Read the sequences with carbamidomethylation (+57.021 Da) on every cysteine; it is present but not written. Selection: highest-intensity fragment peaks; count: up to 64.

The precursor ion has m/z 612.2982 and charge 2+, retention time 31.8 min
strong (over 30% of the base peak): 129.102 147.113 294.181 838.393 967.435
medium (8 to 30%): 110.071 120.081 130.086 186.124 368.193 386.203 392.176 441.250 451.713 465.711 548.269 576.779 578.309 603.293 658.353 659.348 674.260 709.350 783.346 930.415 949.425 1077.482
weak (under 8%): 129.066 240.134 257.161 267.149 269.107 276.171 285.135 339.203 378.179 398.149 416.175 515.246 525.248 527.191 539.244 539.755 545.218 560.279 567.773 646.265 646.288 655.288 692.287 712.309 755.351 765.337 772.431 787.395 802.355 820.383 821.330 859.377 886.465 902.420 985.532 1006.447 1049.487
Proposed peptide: AGKEEMHFFK [firm, 99%]
Elemental formula: C56H82N14O15S
Theoretical neutral mass: 1222.5805 Da
Precursor error: +1.1 ppm
Explained intensity: 84%
Backbone bonds with an ion: 9 of 9
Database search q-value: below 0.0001
Source protein: 2,3,4,5-tetrahydropyridine-2,6-dicarboxylate N-succinyltransferase (dapD, A0AA86E3B5)
Protein's organism: Sulfurospirillum multivorans
Stretches of unproven order: none
Peak assignments: 110.071 is H immonium, 120.081 is F immonium, 129.066 is b2, 129.102 is y1-H2O, 130.086 is y1-NH3, 147.113 is y1, 186.124 is int GK, 240.134 is b3-NH3, 257.161 is b3, 269.107 is int MH, 276.171 is y2-H2O, 285.135 is int HF, 294.181 is y2, 368.193 is b4-H2O, 386.203 is b4, 392.176 is b7++, 398.149 is int EMH, 416.175 is int MHF, 441.250 is y3, 465.711 is b8++, 515.246 is b5, 527.191 is int EEMH, 539.244 is b9++, 539.755 is y8-NH3++, 545.218 is int EMHF, 548.269 is y8++, 567.773 is y9-H2O++, 576.779 is y9++, 578.309 is y4, 603.293 is prec-H2O++, 646.288 is b6, 709.350 is y5, 755.351 is a7, 765.337 is b7-H2O, 783.346 is b7, 820.383 is y6-H2O, 838.393 is y6, 902.420 is a8, 930.415 is b8, 949.425 is y7-H2O, 967.435 is y7, 1049.487 is a9, 1077.482 is b9

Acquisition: The study covers Sulfurospirillum multivorans and Sulfurospirillum cavolei NBRC 109482. Cells lysed by bead mill; crude extract run briefly into SDS gel, band excised, reduced, alkylated, trypsin digested, ZipTip desalted; nano-LC C18 90 min gradient, Orbitrap Fusion DDA with HCD. Sample conditions: material: cells; extract: crude extract, short SDS gel cleanup. Digestion enzyme: trypsin. Instrument and fragmentation method: Orbitrap Fusion, HCD.